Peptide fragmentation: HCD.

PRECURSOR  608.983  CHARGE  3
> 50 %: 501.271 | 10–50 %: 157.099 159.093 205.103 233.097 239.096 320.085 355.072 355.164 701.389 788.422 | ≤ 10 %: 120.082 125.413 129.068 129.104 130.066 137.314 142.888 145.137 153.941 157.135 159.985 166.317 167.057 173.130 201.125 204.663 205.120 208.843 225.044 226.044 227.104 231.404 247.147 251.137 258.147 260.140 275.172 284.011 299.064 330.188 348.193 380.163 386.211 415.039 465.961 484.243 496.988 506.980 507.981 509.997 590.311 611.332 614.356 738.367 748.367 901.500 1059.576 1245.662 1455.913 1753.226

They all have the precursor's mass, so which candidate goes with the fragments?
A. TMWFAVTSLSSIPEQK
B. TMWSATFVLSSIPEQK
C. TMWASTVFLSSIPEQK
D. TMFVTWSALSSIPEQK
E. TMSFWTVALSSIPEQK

TMFVTWSALSSIPEQK, labeled D. Matching b and y ions: 8 for A, 8 for B, 8 for C, 11 for D and 8 for E.

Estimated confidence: 99%
Fragment annotation: imm(F) 120.082; y1-H2O 129.104; imm(W) 159.093; internal-VT-CO 173.130; internal-VT 201.125; a2 205.103; internal-PE 227.104; b2 233.097; internal-FV 247.147; y4^2+ 251.137; y2-NH3 258.147; y2 275.172; internal-FVT 348.193; internal-PEQ 355.164; b3 380.163; y3-H2O 386.211; y4-NH3 484.243; y4 501.271; y5 614.356; y6 701.389; y7 788.422; y8 901.500; y10 1059.576; y11 1245.662